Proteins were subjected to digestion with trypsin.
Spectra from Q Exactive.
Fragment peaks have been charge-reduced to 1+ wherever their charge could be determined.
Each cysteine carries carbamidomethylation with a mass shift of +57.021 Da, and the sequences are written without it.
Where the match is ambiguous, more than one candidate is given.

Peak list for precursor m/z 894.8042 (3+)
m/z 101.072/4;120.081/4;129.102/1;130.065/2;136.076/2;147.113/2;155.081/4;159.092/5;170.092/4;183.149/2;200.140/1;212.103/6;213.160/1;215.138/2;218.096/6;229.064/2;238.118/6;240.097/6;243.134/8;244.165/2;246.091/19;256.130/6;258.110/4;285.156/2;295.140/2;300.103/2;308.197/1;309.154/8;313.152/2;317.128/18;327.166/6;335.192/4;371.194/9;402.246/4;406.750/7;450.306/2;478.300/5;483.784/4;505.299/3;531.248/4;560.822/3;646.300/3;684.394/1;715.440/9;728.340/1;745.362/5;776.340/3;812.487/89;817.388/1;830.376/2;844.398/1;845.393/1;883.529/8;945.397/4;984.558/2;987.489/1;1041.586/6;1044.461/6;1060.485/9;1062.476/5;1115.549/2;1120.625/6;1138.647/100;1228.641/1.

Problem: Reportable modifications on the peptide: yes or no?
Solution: No, nothing to report.

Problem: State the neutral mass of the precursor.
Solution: 2681.391 Da [(m/z − 1.00728) × 3].

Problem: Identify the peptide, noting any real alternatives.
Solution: NMAPNTFWVLEQLPGTAPPLGITSK, 99%

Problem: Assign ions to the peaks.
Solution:
ion	m/z
imm. Q	101.072
imm. F	120.081
y1-18	129.102
y1	147.113
internal PG	155.081
y3-18^2+	159.092
internal PN	212.103
internal VL	213.160
internal IT	215.138
a2	218.096
b2-17	229.064
internal PGT-18	238.118
internal EQ-18	240.097
internal LE	243.134
b2	246.091
internal PGT	256.130
internal EQ	258.110
internal PNT-18	295.140
b3-17	300.103
internal PPL	308.197
internal PNT	313.152
b3	317.128
internal PGTA	327.166
y3	335.192
internal LEQ	371.194
y8^2+	406.750
internal PPLGI	478.300
y10-18^2+	483.784
y5	505.299
y12-18^2+	560.822
internal PNTFW	646.300
y7	715.440
internal PNTFWV	745.362
b7	776.340
y8	812.487
y9	883.529
b8-17	945.397
y11	1041.586
b9-17	1044.461
y12-18	1120.625
y12	1138.647

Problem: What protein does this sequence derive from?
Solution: Phospholipase B-like (Tb05.1P6.700, Q57ZQ2), residues 376 to 400 (not unique: other genes encoding it, 1).